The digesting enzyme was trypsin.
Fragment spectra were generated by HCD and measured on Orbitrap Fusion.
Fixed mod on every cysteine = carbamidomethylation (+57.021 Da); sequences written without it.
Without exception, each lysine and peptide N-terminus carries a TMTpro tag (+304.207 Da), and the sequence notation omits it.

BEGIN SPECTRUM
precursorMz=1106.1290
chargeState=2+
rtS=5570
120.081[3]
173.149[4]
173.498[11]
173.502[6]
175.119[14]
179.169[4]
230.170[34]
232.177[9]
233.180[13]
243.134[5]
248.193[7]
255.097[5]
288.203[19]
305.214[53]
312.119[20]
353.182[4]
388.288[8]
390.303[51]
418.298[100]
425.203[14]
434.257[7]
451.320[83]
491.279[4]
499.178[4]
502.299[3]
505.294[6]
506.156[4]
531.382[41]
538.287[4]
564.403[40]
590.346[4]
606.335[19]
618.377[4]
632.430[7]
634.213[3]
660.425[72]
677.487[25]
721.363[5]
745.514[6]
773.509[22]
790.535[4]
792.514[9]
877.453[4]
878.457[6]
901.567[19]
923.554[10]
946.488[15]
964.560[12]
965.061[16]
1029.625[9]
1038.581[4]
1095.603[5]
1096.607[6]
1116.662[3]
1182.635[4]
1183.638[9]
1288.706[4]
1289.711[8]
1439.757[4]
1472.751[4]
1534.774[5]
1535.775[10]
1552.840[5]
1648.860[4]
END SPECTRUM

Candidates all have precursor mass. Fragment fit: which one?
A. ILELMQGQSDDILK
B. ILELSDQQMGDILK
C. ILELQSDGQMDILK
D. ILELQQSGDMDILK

The peptide is ILELQQSGDMDILK (D).

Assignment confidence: 0.99
Fragment assignments: {"418.298": "b1", "451.320": "y1", "660.425": "b3", "305.214": "intact tag", "390.303": "a1", "531.382": "b2", "564.403": "y2", "677.487": "y3", "773.509": "b4", "901.567": "b5", "923.554": "y5", "1029.625": "b6", "792.514": "y4", "632.430": "a3", "745.514": "a4", "1534.774": "b11", "1095.603": "y7", "243.134": "internal LE", "1182.635": "y8", "1038.581": "y6", "1288.706": "b9", "1116.662": "b7"}